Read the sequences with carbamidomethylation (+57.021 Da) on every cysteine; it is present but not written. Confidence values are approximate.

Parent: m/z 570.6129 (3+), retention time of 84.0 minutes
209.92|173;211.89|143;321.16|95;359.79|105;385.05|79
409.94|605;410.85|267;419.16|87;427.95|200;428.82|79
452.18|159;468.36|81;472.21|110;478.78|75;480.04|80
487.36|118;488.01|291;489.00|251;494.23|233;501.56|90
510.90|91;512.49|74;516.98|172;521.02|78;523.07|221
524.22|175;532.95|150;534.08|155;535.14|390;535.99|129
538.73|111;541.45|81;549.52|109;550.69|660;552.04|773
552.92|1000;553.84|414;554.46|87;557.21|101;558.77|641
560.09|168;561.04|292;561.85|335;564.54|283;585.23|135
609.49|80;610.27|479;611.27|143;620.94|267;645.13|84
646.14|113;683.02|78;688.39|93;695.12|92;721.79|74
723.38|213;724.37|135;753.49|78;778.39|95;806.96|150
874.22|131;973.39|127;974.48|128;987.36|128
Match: SGTVDDALDLLSAMSSK
Certainty: very high, 99%
Error: -1.2 ppm; Explained intensity: 29%; Backbone bonds with an ion: 7 of 16; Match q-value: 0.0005; Order not shown by the fragments: S1-A7, L8-D9, S15-K17
Fragment matches:
321.16: y3
452.18: y4
523.07: y5
610.27: y6
723.38: y7
532.95: y10++
646.14: b7
874.22: b9
987.36: b10
494.23: b10++
550.69: b11++
409.94: y8-H2O++
557.21: b6-H2O
620.94: b13-H2O++
611.27: y6 M+1

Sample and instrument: Enzyme used for proteolysis: trypsin. Method used for fragmentation: CID. Fragments were measured at unit resolution, so match them within 0.5 m/z.